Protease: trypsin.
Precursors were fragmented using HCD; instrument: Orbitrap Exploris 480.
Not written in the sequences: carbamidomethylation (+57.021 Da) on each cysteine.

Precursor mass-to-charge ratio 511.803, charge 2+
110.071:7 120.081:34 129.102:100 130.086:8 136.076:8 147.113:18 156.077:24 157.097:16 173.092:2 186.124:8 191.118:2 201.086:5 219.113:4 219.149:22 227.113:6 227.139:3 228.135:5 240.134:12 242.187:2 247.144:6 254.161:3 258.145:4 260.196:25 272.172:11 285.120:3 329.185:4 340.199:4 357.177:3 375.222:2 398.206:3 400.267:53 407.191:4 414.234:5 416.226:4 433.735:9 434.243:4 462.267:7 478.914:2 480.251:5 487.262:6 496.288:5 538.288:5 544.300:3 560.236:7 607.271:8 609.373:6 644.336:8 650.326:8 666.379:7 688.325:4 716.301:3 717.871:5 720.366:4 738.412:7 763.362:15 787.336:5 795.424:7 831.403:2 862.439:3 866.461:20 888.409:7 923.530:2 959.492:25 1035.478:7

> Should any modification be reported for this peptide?
Nope.

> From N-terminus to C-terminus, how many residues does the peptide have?
Peptide length = 10 residues.

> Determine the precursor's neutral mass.
That works out to 1021.591 Da: (m/z − 1.00728) × 2.

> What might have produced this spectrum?
VGKELGVLAH (99%)

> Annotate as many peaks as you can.
y1+	156.077
y2+	227.113
y3+	340.199
y5+	496.288
y6+	609.373
y7+	738.412
y9+	923.530
y9++	462.267
b2+	157.097
b4+	414.234
b7-NH3+	666.379
a2+	129.102
immonium H	110.071
Probable co-eluting peptide: HFDGTTGAVYASPGR (3+), giving y4+ 416.226, y5+ 487.262, y6+ 650.326, b7+ 716.301, b8+ 787.336